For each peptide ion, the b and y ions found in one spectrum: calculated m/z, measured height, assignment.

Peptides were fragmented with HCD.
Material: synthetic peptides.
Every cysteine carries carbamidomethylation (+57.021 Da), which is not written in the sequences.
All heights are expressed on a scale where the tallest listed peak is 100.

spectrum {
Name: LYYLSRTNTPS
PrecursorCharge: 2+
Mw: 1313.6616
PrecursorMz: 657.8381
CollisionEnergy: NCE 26
[106.050,2] = y1
[203.103,97] = y2
[277.155,66] = b2
[304.150,7] = y3
[440.218,30] = b3
[519.764,16] = y9++
[640.334,6] = b5
[675.342,8] = y6
[762.374,55] = y7
[875.458,50] = y8
[1011.526,15] = b8
[1038.521,100] = y9
[1112.573,83] = b9
}

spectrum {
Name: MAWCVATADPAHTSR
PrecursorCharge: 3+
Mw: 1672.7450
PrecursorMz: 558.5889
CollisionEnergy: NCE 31
[175.119,1] = y1
[203.085,17] = b2
[250.632,11] = y4++
[262.151,4] = y2
[286.151,1] = y5++
[334.677,52] = y6++
[363.199,12] = y3
[389.164,11] = b3
[392.191,10] = y7++
[427.709,11] = y8++
[478.233,32] = y9++
[500.258,17] = y4
[513.752,59] = y10++
[549.195,7] = b4
[563.286,38] = y11++
[571.295,9] = y5
[643.301,39] = y12++
[648.263,2] = b5
[668.347,100] = y6
[719.300,2] = b6
[736.341,14] = y13++
[771.860,9] = y14++
[783.374,23] = y7
[854.411,25] = y8
[955.459,30] = y9
[1026.496,43] = y10
[1125.565,13] = y11
}

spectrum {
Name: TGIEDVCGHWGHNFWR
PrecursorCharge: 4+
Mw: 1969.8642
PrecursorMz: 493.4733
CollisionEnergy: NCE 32
[159.076,55] = b2
[175.119,23] = y1
[272.160,10] = b3
[361.198,18] = y2
[380.188,11] = y5++
[380.514,3] = y8+++
[399.521,2] = y9+++
[401.203,2] = b4
[408.699,8] = y6++
[452.865,21] = y10+++
[485.888,11] = y11+++
[501.738,17] = y7++
[508.267,25] = y3
[516.230,4] = b5
[524.230,10] = y12+++
[567.244,7] = y13+++
[570.268,33] = y8++
[598.779,52] = y9++
[622.310,44] = y4
[678.794,100] = y10++
[728.328,43] = y11++
[759.369,15] = y5
[785.841,60] = y12++
[816.390,60] = y6
[850.363,65] = y13++
[1002.469,46] = y7
[1139.528,3] = y8
[1196.550,8] = y9
[1356.580,2] = y10
}

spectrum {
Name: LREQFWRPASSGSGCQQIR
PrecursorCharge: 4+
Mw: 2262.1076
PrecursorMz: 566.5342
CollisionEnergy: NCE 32
[175.119,41] = y1
[264.150,3] = b4++
[270.192,3] = b2
[272.664,2] = y4++
[288.203,31] = y2
[339.519,1] = b7+++
[352.679,11] = y5++
[381.190,3] = y6++
[399.235,10] = b3
[416.262,56] = y3
[424.706,3] = y7++
[430.724,1] = b6++
[501.588,2] = b13+++
[508.775,17] = b7++
[520.595,12] = b14+++
[527.294,45] = b4
[544.320,100] = y4
[557.301,2] = b8++
[573.939,1] = b15+++
[592.820,17] = b9++
[636.336,27] = b10++
[674.362,5] = b5
[679.852,28] = b11++
[704.351,30] = y5
[708.363,77] = b12++
[751.879,44] = b13++
[761.372,28] = y6
[780.389,74] = b14++
[795.384,1] = y14++
[848.404,5] = y7
[860.405,13] = b15++
[868.918,2] = y15++
[905.426,3] = y8
[924.434,4] = b16++
[988.463,3] = b17++
}

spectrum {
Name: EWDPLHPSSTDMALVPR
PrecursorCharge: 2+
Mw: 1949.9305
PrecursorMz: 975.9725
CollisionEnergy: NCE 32
[175.119,2] = y1
[272.172,9] = y2
[371.240,2] = y3
[431.156,3] = b3
[484.324,1] = y4
[528.209,3] = b4
[555.361,1] = y5
[587.300,4] = y11++
[641.293,5] = b5
[655.830,13] = y12++
[686.402,14] = y6
[760.898,20] = y14++
[778.352,12] = b6
[801.429,2] = y7
[818.412,3] = y15++
[989.508,3] = y9
[1076.541,8] = y10
[1150.516,2] = b10
[1173.593,100] = y11
[1310.652,8] = y12
[1423.736,2] = y13
[1520.789,2] = y14
}

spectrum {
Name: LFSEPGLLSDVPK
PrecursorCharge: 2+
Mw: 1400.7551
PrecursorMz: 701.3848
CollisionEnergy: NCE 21
[244.166,16] = y2
[261.160,42] = b2
[343.234,3] = y3
[348.192,11] = b3
[458.261,2] = y4
[463.271,21] = y9++
[477.234,32] = b4
[527.793,3] = y10++
[545.293,8] = y5
[571.309,7] = y11++
[574.287,1] = b5
[631.309,1] = b6
[644.843,9] = y12++
[658.377,8] = y6
[744.393,5] = b7
[771.461,2] = y7
[828.483,4] = y8
[857.477,3] = b8
[925.535,100] = y9
[1054.578,7] = y10
[1059.536,2] = b10
[1141.610,53] = y11
[1158.604,7] = b11
[1288.678,2] = y12
}